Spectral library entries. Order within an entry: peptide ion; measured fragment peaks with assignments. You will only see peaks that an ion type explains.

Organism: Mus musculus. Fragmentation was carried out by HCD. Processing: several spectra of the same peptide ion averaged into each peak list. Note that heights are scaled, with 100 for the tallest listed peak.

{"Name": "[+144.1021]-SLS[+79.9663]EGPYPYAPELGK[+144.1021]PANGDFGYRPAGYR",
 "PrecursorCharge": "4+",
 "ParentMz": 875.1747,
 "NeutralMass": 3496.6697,
 "peaks": [[120.081, 11, "imm F"], [136.076, 11, "imm Y"], [145.109, 21, "cleaved tag"], [155.081, 7, "internal GP"], [175.119, 16, "y1"], [226.119, 6, "internal PAG"], [227.103, 10, "internal PE"], [232.142, 20, "b1"], [233.128, 39, "internal PY-CO"], [261.123, 26, "internal PY"], [332.161, 20, "internal PYA"], [345.226, 19, "b2"], [414.248, 24, "b3-H3PO4"], [543.291, 24, "b4-H3PO4"], [543.778, 100, "y9++"], [563.294, 16, "y5"], [600.312, 32, "b5-H3PO4"], [661.681, 10, "y17+++"], [669.407, 13, "internal PELGK[+144.1021]"], [698.283, 7, "b5"], [737.048, 40, "y19+++"], [760.727, 12, "y20+++"], [770.869, 41, "y14++"], [847.434, 22, "y22+++"], [850.680, 29, "precursor-H3PO4++++"], [850.933, 63, "precursor-H3PO4++++ isotope"], [851.182, 47, "precursor-H3PO4++++ 2nd isotope"], [860.428, 52, "b7-H3PO4"], [930.497, 8, "b15-H3PO4++"], [935.478, 19, "y16++"], [958.405, 11, "b7"], [992.024, 9, "y17++"], [1086.547, 16, "y9"], [1096.559, 10, "y19-NH3++"], [1105.070, 47, "y19++"], [1120.542, 8, "b18++"], [1140.587, 9, "y20++"], [1191.584, 9, "b10-H3PO4"], [1270.654, 16, "y22++"]]}
Confidence: 0.98